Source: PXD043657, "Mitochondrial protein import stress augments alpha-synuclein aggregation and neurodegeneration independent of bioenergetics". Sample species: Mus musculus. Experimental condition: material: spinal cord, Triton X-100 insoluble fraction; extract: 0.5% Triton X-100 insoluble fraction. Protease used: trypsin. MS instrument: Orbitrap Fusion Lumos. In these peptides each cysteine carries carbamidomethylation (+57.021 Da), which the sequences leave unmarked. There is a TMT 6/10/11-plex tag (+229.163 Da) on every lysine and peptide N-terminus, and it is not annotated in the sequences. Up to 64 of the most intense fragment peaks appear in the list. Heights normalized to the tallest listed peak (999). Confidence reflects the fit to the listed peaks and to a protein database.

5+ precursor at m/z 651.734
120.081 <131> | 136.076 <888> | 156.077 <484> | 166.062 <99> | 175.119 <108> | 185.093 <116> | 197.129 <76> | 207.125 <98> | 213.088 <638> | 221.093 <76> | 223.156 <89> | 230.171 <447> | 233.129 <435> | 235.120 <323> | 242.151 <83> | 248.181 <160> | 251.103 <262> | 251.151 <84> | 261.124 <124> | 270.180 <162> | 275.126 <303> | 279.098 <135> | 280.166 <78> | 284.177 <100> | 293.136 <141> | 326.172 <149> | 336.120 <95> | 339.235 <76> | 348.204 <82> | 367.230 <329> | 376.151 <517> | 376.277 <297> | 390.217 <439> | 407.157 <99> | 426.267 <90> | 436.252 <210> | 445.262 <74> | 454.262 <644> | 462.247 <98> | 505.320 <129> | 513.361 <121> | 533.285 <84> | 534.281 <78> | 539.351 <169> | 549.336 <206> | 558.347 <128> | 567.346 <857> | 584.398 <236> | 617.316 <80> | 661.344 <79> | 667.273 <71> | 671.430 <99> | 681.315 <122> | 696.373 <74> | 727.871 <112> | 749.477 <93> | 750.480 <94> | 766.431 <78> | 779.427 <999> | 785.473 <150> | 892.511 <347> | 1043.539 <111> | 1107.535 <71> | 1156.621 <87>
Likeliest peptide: HSLPDLPYDYGALEPHINAQIM[Oxidation]QLHH - 0.90
Chemical formula: C144[13C]4H221N38[15N]O42S; Intensity explained: 82%; Backbone bonds with an ion: 12 of 25; Source protein: Superoxide dismutase [Mn], mitochondrial (Sod2, P09671); Species: Mus musculus; Specificity: one end was not made by the enzyme; Order not shown by the fragments: P4-D5, P7-E14, P15-I17, N18-I21
Fragment assignments: y3³⁺ 136.076, y1 156.077, int(PD-CO) 185.093, int(PH-CO) 207.125, int(PD) 213.088, int(YG) 221.093, int(HI-CO) 223.156, whole tag 230.171, int(PY-CO) 233.129, int(PH) 235.120, int(QI) 242.151, int(YD-CO) 251.103, int(HI) 251.151, int(PY) 261.124, y2-H2O 275.126, int(YD) 279.098, b3²⁺ 284.177, y2 293.136, int(LPD) 326.172, int(DYG) 336.120, a1 339.235, int(PHI) 348.204, b1 367.230, int(PYD) 376.151, b5²⁺ 390.217, int(DYGA) 407.157, a2 426.267, b2-H2O 436.252, b2 454.262, int(PHIN) 462.247, int(PHINA) 533.285, y4 534.281, a3 539.351, b3-H2O 549.336, b3 567.346, y5-CH4SO 617.316, int(PHINAQ) 661.344, int(PYDYGA) 667.273, y5 681.315, y12²⁺ 727.871, b5 779.427, b6 892.511, y9-CH4SO 1043.539, y9 1107.535, y10-CH4SO 1156.621